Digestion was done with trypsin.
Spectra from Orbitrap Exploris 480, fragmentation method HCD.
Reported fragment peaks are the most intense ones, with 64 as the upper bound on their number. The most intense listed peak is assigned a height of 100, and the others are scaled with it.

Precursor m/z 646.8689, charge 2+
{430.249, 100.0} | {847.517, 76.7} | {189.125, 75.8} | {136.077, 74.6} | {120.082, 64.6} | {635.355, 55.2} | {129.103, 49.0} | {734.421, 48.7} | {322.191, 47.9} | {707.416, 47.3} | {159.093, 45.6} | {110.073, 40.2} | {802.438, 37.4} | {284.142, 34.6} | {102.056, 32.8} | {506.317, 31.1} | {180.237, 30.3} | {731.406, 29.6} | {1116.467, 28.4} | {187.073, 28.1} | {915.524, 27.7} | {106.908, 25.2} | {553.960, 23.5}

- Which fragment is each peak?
  m/z 847.517: b8
m/z 189.125: y2
m/z 635.355: b6
m/z 734.421: b7
m/z 322.191: b3
m/z 110.073: H immonium
m/z 102.056: E immonium
m/z 506.317: b5

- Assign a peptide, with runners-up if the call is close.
  ALHLAEVLAGEGI 0.99

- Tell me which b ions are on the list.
  b3, b5, b6, b7 and b8.

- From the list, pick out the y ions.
  y2.